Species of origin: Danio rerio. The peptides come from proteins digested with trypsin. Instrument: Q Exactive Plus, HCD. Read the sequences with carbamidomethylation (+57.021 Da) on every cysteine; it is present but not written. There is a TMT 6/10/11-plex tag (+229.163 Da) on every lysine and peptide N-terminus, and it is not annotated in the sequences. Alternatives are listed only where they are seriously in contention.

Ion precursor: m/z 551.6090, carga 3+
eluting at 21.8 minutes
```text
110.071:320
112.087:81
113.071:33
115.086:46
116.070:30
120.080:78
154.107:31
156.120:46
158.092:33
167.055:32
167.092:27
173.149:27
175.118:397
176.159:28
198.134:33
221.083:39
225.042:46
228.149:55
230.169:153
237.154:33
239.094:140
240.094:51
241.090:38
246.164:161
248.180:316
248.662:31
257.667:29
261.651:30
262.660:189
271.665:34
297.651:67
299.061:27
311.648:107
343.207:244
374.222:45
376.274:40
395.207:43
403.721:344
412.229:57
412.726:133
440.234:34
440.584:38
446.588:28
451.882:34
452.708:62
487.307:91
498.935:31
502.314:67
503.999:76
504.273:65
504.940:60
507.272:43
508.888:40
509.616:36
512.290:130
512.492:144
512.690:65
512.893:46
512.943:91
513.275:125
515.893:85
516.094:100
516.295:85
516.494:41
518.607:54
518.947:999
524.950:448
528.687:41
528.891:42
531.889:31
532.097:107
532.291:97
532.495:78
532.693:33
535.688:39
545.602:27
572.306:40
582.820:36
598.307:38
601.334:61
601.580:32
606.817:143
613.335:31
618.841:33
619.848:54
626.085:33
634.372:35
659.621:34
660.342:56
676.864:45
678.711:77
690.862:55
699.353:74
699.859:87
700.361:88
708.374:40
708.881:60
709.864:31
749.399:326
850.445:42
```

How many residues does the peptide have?
Residue count: 12.

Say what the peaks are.
110.071  imm H
112.087  imm R-NH3
120.080  imm F
158.092  y1-NH3
175.118  y1
230.169  cleaved tag
343.207  y3
374.222  b2
403.721  y7-H3PO4²⁺
412.229  y4-H3PO4
452.708  y7²⁺
487.307  b3
518.947  prec-H3PO4³⁺
545.602  prec-H2O³⁺
572.306  b8²⁺
606.817  b9-H3PO4²⁺
634.372  b4
690.862  b11-H3PO4²⁺
749.399  b5
850.445  b6

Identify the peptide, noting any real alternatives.
GSLFDTHRS[+79.9663]PAR, 0.99

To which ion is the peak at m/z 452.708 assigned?
Assignment for m/z 452.708: y7²⁺, i.e. the last 7 residues (THRSPAR), charge 2+.

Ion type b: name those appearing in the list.
b2, b3, b4, b5, b6 and b8.

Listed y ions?
y1, y3 and y7.